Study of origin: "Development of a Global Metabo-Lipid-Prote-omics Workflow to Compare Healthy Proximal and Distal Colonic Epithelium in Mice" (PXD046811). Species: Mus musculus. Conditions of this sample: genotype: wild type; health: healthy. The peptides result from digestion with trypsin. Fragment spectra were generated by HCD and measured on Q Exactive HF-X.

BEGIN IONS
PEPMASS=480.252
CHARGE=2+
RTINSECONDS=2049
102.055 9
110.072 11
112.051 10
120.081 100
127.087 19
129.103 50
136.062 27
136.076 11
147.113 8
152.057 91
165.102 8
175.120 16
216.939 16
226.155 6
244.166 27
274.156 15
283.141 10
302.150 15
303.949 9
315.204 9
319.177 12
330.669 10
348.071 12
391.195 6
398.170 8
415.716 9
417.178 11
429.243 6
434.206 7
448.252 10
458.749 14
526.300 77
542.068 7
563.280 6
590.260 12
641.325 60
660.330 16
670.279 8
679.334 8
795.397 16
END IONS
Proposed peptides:
#1 FK[+43.0058]DPNAPK (75%)
#2 [+43.0058]-FKDPNAPK (15%)
Measured neutral mass: 958.489 Da
Peaks accounted for for the leading candidate:
| m/z | ion |
|---|---|
| 120.081 | F immonium |
| 526.300 | y5 |
| 641.325 | y6 |
| 129.103 | y1-H2O |
| 244.166 | y2 |
| 795.397 | y7-NH3 |
| 302.150 | b2-NH3 |
| 319.177 | b2 |
| 417.178 | b3-NH3 |
| 283.141 | internal-PNA |
| 315.204 | y3 |
| 147.113 | y1 |
| 398.170 | internal-DPNA |
| 434.206 | b3 |
| 429.243 | y4 |
| 226.155 | y2-H2O |